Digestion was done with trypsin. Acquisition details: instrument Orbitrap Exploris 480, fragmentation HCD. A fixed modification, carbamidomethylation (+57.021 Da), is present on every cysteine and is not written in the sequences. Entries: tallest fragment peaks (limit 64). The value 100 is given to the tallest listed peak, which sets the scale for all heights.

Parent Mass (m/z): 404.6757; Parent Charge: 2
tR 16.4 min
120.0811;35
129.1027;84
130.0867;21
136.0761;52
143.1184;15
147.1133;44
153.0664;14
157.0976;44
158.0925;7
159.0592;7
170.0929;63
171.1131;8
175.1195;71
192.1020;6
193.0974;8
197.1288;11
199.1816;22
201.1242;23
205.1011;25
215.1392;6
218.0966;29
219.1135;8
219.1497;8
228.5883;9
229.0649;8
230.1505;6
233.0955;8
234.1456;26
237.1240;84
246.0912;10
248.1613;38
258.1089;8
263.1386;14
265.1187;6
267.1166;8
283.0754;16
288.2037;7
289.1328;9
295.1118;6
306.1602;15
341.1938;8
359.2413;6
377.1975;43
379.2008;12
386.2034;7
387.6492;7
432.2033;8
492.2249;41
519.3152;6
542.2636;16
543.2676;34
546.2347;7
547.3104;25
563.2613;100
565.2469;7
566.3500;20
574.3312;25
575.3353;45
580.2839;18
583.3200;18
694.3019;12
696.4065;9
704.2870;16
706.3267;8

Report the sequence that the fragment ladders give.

Precursor m/z 404.6757 at 2+ works out to 807.337 Da neutral mass.

y ions read from the C-terminal end; the starting point is water plus a proton (19.018):
y1 175.1195: +156.1017 = R
y2 306.1602: +131.0407 = M
y3 377.1975: +71.0373 = A
y4 492.2249: +115.0274 = D
y5 563.2613: +71.0364 = A
y6 694.3019: +131.0406 = M
Subtracting the last y ion from MH+: 114.04 = N

The matched sequence, NMADAMR, has a theoretical mass of 807.337 Da.

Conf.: firm, 99%
Peak identities: {"y1+": 175.1195, "y2+": 306.1602, "y3+": 377.1975, "y4+": 492.2249, "y5+": 563.2613, "y6+": 694.3019, "b2+": 246.0912, "y1-NH3+": 158.0925, "y5-NH3+": 546.2347, "b2-NH3+": 229.0649, "a2+": 218.0966, "a3+": 289.1328, "internal ADA": 258.1089}